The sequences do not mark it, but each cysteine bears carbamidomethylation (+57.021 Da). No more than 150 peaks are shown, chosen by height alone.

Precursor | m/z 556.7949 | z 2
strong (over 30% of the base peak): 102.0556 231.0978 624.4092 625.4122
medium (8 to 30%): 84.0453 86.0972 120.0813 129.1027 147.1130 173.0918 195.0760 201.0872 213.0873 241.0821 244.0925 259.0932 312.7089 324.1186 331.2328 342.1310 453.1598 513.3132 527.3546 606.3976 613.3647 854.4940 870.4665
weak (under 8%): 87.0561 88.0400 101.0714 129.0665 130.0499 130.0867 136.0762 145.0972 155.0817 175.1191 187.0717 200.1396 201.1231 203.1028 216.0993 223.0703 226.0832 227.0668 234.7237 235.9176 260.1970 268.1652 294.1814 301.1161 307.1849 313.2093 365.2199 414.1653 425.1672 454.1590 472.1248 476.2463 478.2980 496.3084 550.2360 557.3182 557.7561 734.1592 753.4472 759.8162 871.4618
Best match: EETQ(deam)PPVALK
ID confidence: 99%
Close rivals: none in contention
Modified residues: deamidation on Q4; Monoisotopic mass: 1111.5761 Da; Matched intensity: 60%; Backbone bonds with an ion: 7 of 9; Precursor neutral mass: 1111.575 Da; Order not shown by the fragments: P6-V7
Fragment assignments:
m/z 147.1130: y1
m/z 260.1970: y2
m/z 331.2328: y3
m/z 527.3546: y5
m/z 624.4092: y6
m/z 312.7089: y6++
m/z 753.4472: y7
m/z 854.4940: y8
m/z 259.0932: b2
m/z 129.1027: y1-H2O
m/z 130.0867: y1-NH3
m/z 241.0821: b2-H2O
m/z 342.1310: b3-H2O
m/z 102.0556: a1
m/z 231.0978: a2
m/z 268.1652: internal-PVA
m/z 294.1814: internal-PPV
m/z 365.2199: internal-PPVA
m/z 84.0453: imm(E-H2O)
m/z 86.0972: imm(L/I)
m/z 313.2093: y6++ 13C
m/z 625.4122: y6 13C

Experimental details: The material is from Homo sapiens. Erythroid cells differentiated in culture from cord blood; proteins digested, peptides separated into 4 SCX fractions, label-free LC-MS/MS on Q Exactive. Sample details: material: erythroid cells differentiated from umbilical cord blood; fraction: SCX fraction 1; method: label-free, Q Exactive. Cleaved with trypsin. Which fragmentation method? HCD.